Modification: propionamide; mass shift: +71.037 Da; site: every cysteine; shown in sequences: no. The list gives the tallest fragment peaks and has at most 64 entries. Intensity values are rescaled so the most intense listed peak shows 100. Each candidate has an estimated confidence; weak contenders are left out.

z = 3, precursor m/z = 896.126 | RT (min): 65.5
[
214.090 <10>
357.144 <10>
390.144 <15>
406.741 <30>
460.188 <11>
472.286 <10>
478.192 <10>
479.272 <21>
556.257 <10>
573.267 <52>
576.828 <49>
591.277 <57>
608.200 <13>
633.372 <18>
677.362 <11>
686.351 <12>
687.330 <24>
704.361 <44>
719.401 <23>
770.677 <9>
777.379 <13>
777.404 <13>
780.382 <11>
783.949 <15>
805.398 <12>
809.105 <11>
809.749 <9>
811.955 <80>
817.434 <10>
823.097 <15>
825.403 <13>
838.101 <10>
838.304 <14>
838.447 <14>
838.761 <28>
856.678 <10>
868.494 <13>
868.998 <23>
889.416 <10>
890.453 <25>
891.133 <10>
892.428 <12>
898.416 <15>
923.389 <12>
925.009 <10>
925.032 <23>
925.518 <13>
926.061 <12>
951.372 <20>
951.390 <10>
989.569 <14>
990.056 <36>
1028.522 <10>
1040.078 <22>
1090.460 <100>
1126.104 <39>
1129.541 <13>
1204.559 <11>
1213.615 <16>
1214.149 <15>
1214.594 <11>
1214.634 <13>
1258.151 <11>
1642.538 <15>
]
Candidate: SSSCGDTELLGQATLPVGSPSRPLSR
Confidence: fairly confident, 90%
Theoretical neutral mass: 2685.3392 Da
Backbone bonds with an ion: 12 of 25
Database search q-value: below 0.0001
Protein: Phospholipid transfer protein C2CD2L (C2CD2L, O14523)
Protein's organism: Homo sapiens
Precursor neutral mass: 2685.356 Da
Residues whose order the peaks leave open: S3-C4, G5-D6, G11-Q12, A13-T14, P16-S19, P20-R22, P23-R26
Matched peaks: 472.286 is y4 | 406.741 is y7 2+ | 576.828 is y11 2+ | 633.372 is y12 2+ | 719.401 is y14 2+ | 811.955 is y16 2+ | 868.494 is y17 2+ | 925.032 is y18 2+ | 989.569 is y19 2+ | 1040.078 is y20 2+ | 1126.104 is y22 2+ | 838.101 is y24 3+ | 608.200 is b6 | 838.304 is b8 | 951.372 is b9 | 890.453 is prec-NH3 3+ | 868.998 is y17 2+ 13C

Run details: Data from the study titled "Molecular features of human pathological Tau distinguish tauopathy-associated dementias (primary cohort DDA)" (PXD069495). This one is from Homo sapiens. Sample details: material: cerebral cortex; clinical group: Alzheimer disease; extract: sarkosyl-insoluble fraction. Enzyme: trypsin. For these measurements the instrument was timsTOF Pro.